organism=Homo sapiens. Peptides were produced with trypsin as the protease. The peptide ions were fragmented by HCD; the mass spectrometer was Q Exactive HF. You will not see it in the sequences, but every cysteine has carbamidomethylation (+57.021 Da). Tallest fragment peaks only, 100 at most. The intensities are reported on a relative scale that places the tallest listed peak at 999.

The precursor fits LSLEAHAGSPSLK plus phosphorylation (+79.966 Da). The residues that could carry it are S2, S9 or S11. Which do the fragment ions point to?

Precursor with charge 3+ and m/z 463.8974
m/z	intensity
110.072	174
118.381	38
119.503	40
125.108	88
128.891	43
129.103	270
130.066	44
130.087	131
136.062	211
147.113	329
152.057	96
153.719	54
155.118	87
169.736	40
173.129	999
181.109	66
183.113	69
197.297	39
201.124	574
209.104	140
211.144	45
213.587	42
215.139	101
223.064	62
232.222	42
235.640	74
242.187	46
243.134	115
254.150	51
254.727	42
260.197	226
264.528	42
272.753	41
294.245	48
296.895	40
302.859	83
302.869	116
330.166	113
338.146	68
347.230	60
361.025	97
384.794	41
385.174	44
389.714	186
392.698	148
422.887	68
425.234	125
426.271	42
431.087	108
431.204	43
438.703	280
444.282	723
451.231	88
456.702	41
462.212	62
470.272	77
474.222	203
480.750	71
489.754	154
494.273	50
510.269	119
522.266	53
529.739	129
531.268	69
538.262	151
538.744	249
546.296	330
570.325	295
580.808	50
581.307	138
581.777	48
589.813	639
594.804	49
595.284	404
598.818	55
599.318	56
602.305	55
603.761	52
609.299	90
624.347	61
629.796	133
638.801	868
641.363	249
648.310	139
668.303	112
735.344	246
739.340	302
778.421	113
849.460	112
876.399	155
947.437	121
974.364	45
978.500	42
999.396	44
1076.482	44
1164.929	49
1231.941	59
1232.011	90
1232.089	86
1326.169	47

It is S9, and not S11, that fits y3 at 347.230 and y4 at 444.282. Evidence: b2 at 201.124, y11^2 at 595.284 and y7 at 739.340. Fits S9. Does not fit S2. The site is S9: LSLEAHAGS[+79.9663]PSLK.

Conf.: very strong
Fragment ions: a2 = 173.13, y12^2 = 638.80, y4 = 444.28, y12-H3PO4^2 = 589.81, b2 = 201.12, y11^2 = 595.28, y11-H3PO4^2 = 546.30, y1 = 147.11, y7 = 739.34, y6-H3PO4 = 570.33, y8^2 = 438.70, y1-H2O = 129.10, y7-H3PO4 = 641.36, y10^2 = 538.74, y2 = 260.20, y9^2 = 474.22, y8-H3PO4^2 = 389.71, immonium H = 110.07, y8 = 876.40, y10-H3PO4^2 = 489.75, int. AH = 209.10, y12-H2O^2 = 629.80, y1-NH3 = 130.09, y10-H2O^2 = 529.74, y9 = 947.44, int. LE = 243.13, int. SLE = 330.17, y8-H3PO4 = 778.42, y6 = 668.30, y9-H3PO4 = 849.46, int. LE-CO = 215.14, int. LEAH = 451.23, b2-H2O = 183.11, int. EAH = 338.15, int. AH-CO = 181.11, y3 = 347.23, y2-H2O = 242.19, y10 = 1076.48, y10-H3PO4 = 978.50, y4-H2O = 426.27